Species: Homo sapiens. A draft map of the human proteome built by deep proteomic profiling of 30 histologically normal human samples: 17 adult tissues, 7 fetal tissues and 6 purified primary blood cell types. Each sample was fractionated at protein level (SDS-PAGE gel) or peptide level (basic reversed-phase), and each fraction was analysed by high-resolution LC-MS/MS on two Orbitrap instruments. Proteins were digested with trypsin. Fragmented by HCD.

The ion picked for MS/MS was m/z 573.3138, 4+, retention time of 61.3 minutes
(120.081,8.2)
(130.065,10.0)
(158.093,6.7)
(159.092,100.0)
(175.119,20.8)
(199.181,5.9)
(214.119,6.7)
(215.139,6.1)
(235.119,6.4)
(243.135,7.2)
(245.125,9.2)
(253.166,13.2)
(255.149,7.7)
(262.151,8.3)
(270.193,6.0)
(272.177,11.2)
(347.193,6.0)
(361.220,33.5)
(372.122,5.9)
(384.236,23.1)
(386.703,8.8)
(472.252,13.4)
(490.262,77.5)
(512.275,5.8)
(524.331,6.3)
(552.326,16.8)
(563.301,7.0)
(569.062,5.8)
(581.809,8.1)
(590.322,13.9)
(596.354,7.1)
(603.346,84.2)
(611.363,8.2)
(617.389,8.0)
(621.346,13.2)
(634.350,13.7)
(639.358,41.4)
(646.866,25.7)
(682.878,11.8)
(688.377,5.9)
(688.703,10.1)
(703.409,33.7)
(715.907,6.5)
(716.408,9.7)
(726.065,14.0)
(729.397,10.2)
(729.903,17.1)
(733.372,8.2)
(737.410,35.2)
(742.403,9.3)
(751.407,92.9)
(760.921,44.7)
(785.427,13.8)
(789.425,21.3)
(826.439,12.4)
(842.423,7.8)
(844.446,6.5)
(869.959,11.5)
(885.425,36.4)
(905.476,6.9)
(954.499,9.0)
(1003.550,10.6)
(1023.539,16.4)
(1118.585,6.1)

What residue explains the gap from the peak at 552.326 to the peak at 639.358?
That is a gap of 87.032, so it matches serine (S) (residue mass 87.032).

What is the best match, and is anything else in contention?
(+43.01)-ALRPASMDLLRPHWLEVSR, probability 99%

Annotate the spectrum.
159.092 (W immonium) | 751.407 (b13++) | 603.346 (y5+) | 490.262 (y4+) | 760.921 (y12++) | 639.358 (b6+) | 885.425 (b8+) | 703.409 (y11++) | 361.220 (y3+) | 646.866 (y10++) | 384.236 (b3+) | 789.425 (y6+) | 175.119 (y1+) | 552.326 (b5+) | 1023.539 (y8+) | 726.065 (y18+++) | 590.322 (y9++) | 634.350 (b11++) | 472.252 (y4-H2O+) | 621.346 (b6-H2O+) | 826.439 (y13++) | 682.878 (b12++) | 869.959 (y14++) | 742.403 (b13-H2O++) | 245.125 (y2-NH3+) | 386.703 (y6-NH3++) | 262.151 (y2+) | 611.363 (a6+) | 581.809 (y9-NH3++) | 243.135 (int(LE)) | 563.301 (b14+++) | 905.476 (y15++) | 158.093 (y1-NH3+) | 844.446 (b14++) | 235.119 (int(PH)) | 524.331 (a5+) | 215.139 (int(LE-CO)) | 270.193 (int(LR)) | 688.377 (y17+++) | 512.275 (y8++)